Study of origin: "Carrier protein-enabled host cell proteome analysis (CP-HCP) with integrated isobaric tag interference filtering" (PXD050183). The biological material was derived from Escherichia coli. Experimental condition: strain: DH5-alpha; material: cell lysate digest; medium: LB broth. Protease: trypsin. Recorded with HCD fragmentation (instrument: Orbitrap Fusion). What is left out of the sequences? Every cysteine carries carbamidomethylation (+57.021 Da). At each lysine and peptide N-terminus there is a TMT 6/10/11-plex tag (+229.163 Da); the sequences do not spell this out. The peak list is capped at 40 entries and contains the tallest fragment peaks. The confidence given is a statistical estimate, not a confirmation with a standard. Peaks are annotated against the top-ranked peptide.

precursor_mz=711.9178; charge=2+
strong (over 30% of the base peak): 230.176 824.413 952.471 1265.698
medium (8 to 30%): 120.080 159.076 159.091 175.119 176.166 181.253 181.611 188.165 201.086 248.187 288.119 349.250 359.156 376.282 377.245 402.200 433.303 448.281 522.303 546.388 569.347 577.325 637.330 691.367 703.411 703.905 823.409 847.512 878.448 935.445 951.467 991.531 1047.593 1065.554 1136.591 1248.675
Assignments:
* 120.080 = imm F
* 159.091 = imm W
* 349.250 = a1+
* 376.282 = y1+
* 377.245 = b1+
* 433.303 = y2+
* 448.281 = b2+
* 546.388 = y3+
* 577.325 = b3+
* 691.367 = b4+
* 703.411 = prec-NH3++
Best match: FAENWLGK
Match probability: 99%
PTMs: only the fixed ones
Calculated mass: 1421.8073 Da
Explained intensity: 21%
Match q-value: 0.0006
Termini: one end was not made by the enzyme
Stretches of unproven order: none